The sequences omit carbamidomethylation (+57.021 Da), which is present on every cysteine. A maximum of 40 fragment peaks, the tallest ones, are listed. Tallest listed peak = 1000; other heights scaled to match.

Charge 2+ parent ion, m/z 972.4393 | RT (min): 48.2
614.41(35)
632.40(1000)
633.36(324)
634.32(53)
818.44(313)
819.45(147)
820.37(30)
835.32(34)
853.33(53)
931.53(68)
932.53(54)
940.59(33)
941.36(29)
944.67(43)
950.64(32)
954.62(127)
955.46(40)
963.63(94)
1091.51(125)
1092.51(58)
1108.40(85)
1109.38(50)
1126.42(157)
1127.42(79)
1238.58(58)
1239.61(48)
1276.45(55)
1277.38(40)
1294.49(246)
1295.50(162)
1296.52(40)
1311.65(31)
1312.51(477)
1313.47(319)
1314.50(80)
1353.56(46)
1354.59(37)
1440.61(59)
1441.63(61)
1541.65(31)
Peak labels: y6-18 = 614.41, y6 = 632.40, y6 13C = 633.36, y7 = 818.44, y7 13C = 819.45, b8-18 = 835.32, b8 = 853.33, y8 = 931.53, parent-18^2 = 963.63, y9 = 1091.51, y9 13C = 1092.51, b10-18 = 1108.40, b10-18 13C = 1109.38, b10 = 1126.42, b10 13C = 1127.42, y10 = 1238.58, y10 13C = 1239.61, b11-18 = 1294.49, b11-18 13C = 1295.50, b11 = 1312.51, b11 13C = 1313.47, y11 = 1353.56, y11 13C = 1354.59, y12 = 1440.61, y12 13C = 1441.63, y13 = 1541.65
Peptide candidates:
* DDTATSDFCLWPSTLSK: secure, 99%
Molecular formula: C84H126N20O31S | Monoisotopic mass: 1942.8619 Da | Specificity: one end was not made by the enzyme | Residues whose order the peaks leave open: D1-A4, P12-K17

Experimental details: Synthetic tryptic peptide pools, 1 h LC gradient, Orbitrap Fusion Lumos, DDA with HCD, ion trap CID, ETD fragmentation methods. Frag. method: CID. Expect fragment mass errors of up to 0.5 m/z. These are synthetic peptides, not a digest.